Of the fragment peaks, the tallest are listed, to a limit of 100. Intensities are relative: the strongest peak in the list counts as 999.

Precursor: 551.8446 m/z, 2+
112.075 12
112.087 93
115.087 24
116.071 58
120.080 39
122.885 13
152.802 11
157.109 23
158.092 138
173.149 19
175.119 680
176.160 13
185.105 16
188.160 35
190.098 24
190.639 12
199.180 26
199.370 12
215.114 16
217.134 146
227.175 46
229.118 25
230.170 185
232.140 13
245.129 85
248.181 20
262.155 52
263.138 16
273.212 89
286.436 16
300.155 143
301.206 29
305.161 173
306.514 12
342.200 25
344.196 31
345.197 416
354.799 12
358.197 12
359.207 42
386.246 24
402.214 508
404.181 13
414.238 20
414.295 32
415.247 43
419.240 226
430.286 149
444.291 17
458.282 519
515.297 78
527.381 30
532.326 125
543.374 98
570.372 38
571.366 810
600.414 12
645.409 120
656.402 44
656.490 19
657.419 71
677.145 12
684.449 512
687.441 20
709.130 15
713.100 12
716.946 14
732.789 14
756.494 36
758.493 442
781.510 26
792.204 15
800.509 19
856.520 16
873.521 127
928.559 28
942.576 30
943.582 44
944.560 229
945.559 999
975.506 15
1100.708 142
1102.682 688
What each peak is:
mz,ion
175.119,y1 +R
419.240,y3 +PF
532.326,y4 +L
645.409,y5 +I
758.493,y6 +I
345.197,b1 +[TMT6plex]-D
458.282,b2 +I
571.366,b3 +I
684.449,b4 +L
157.109,y1-H2O
158.092,y1-NH3
305.161,y2-NH3
402.214,y3-NH3
515.297,y4-NH3
430.286,a2
543.374,a3
1102.682,parent
199.180,int. II-CO
217.134,int. PF-CO
227.175,int. II
245.129,int. PF
112.087,imm R-NH3
120.080,imm F
230.170,intact tag
Putative peptide: [TMT6plex]-DIILPFR
Confidence: firm, 99%
Mods: a TMT 6/10/11-plex tag on the N-terminus
Molecular formula: C50[13C]4H88N11[15N]O12
Share of listed intensity explained: 68%
Backbone bonds with an ion: 5 of 6
Protein: AP-2 complex subunit mu (Ap2m1, P84091)
Taxon: Mus musculus
Order taken from the database: P5-F6

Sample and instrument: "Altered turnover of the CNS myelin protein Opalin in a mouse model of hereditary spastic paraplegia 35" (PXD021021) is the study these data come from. Origin (species): Mus musculus. Sample conditions: material: brain myelin; mixed conditions: wild type and FA2H knockout at 6, 13 and 17 months. Digestion protease: trypsin. The instrument used was LTQ Orbitrap Velos. Fragment peaks have been charge-reduced to 1+ wherever their charge could be determined.